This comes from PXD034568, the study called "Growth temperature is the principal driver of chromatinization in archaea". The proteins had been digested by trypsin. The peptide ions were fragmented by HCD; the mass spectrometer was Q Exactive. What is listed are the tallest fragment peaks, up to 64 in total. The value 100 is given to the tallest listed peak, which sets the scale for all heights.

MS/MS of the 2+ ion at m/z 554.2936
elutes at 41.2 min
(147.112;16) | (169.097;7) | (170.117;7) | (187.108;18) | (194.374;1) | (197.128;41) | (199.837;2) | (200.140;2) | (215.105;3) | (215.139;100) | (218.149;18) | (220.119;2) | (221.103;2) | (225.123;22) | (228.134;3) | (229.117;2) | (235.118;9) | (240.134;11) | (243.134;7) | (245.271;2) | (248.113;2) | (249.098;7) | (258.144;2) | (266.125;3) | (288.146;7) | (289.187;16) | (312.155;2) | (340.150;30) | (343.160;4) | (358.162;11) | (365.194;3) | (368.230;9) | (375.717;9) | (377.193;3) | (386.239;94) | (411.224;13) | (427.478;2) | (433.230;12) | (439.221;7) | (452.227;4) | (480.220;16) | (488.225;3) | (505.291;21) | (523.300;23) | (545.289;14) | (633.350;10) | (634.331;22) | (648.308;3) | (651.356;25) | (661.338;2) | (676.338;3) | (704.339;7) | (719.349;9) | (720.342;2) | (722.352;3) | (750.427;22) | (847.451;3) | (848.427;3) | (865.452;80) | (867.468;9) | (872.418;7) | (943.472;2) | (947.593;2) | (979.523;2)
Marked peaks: 147.112 [y(1)+]; 169.097 [internal-PA]; 200.140 [y(2)-H2O+]; 215.139 [a(2)+]; 218.149 [y(2)+]; 225.123 [b(2)-H2O+]; 228.134 [internal-VQ]; 229.117 [internal-ID]; 235.118 [internal-HP]; 240.134 [internal-PAA]; 243.134 [b(2)+]; 266.125 [internal-QH]; 289.187 [y(3)+]; 340.150 [b(3)-H2O+]; 343.160 [internal-DVQ]; 358.162 [b(3)+]; 365.194 [internal-VQH]; 368.230 [y(4)-H2O+]; 375.717 [y(7)++]; 377.193 [internal-HPAA]; 386.239 [y(4)+]; 433.230 [y(8)++]; 439.221 [b(4)-H2O+]; 480.220 [internal-DVQH]; 523.300 [y(5)+]; 545.289 [p-H2O++]; 634.331 [y(6)-NH3+]; 651.356 [y(6)+]; 704.339 [b(6)-H2O+]; 722.352 [b(6)+]; 750.427 [y(7)+]; 848.427 [y(8)-NH3+]; 865.452 [y(8)+]; 872.418 [b(8)-H2O+]
Candidate: EIDVQHPAAK
Conf.: very high, 98%
Formula: C48H78N14O16 | Theoretical neutral mass: 1106.5720 Da | Mass error: +0.6 ppm | Intensity explained: 77% | Precursor neutral mass: 1106.573 Da | Stretches of unproven order: E1-I2